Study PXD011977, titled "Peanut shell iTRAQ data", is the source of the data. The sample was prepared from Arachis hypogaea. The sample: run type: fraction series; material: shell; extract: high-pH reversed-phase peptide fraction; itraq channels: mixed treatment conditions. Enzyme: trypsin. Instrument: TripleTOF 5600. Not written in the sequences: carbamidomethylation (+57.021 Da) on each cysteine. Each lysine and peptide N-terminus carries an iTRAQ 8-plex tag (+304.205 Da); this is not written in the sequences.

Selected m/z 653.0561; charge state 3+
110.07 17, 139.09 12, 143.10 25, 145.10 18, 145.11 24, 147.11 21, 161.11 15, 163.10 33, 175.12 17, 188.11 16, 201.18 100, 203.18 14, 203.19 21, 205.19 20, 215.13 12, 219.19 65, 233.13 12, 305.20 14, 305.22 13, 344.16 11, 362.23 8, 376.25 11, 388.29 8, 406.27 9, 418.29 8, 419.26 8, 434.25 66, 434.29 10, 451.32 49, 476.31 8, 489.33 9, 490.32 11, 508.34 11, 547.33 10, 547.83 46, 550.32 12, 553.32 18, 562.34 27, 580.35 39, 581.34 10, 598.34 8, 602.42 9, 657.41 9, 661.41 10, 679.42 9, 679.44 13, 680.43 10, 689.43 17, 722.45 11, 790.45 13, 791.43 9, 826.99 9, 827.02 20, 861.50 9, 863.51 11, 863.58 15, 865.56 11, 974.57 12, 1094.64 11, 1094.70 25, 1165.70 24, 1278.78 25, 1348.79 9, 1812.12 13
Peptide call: EKLDALVEK
How sure: very strong
Other contenders: none close
Elemental formula: C67[13C]21H153N20[15N]3O25 | Calculated mass: 1956.2024 Da | Precursor error: -28.5 ppm | Explained intensity: 32% | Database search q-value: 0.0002 | Protein's organism: Arachis hypogaea | Observed mass: 1956.146 Da | Order not fixed by the main ion series: K2-L3
Peaks accounted for:
110.07 17 none, 139.09 12 none, 143.10 25 none, 145.10 18 none, 145.11 24 none, 147.11 21 none, 161.11 15 none, 163.10 33 none, 175.12 17 none, 188.11 16 none, 201.18 100 none, 203.18 14 none, 203.19 21 none, 205.19 20 none, 215.13 12 none, 219.19 65 none, 233.13 12 none, 305.20 14 none, 305.22 13 tag ion, 344.16 11 none, 362.23 8 none, 376.25 11 none, 388.29 8 none, 406.27 9 none, 418.29 8 none, 419.26 8 none, 434.25 66 b1, 434.29 10 y1-NH3, 451.32 49 y1, 476.31 8 none, 489.33 9 none, 490.32 11 b3 2+, 508.34 11 none, 547.33 10 none, 547.83 46 b4 2+, 550.32 12 none, 553.32 18 none, 562.34 27 y2-H2O, 580.35 39 y2, 581.34 10 none, 598.34 8 none, 602.42 9 none, 657.41 9 none, 661.41 10 y3-H2O, 679.42 9 none, 679.44 13 y3, 680.43 10 b7-H2O 2+, 689.43 17 b7 2+, 722.45 11 none, 790.45 13 none, 791.43 9 none, 826.99 9 none, 827.02 20 none, 861.50 9 none, 863.51 11 none, 863.58 15 none, 865.56 11 none, 974.57 12 none, 1094.64 11 b4, 1094.70 25 none, 1165.70 24 b5, 1278.78 25 b6, 1348.79 9 none, 1812.12 13 none